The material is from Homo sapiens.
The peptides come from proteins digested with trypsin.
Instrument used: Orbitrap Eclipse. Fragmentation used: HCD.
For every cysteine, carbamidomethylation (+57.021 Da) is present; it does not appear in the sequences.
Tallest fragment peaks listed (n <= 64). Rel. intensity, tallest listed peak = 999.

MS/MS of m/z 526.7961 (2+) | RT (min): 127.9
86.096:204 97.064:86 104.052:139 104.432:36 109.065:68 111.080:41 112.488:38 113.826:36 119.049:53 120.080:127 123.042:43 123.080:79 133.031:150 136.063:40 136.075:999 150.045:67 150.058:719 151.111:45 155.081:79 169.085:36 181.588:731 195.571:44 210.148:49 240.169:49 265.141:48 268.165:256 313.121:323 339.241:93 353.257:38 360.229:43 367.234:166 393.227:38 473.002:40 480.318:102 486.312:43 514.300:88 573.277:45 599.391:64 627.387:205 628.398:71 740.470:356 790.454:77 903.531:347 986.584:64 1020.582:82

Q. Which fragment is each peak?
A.
Imm-Y	136.075
y1+	150.058
b7+	740.470
b8+	903.531
y2+	313.121
b3+	268.165
b6+	627.387
Imm-L/I	86.096
internal PGLV	367.234
Imm-M	104.052
Imm-F	120.080
b5+	480.318
internal PGLVF	514.300
internal PG	155.081
a6+	599.391
a3+	240.169
y4+	573.277
internal LVF	360.229

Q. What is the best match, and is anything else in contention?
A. LPGLVFLYM (95%)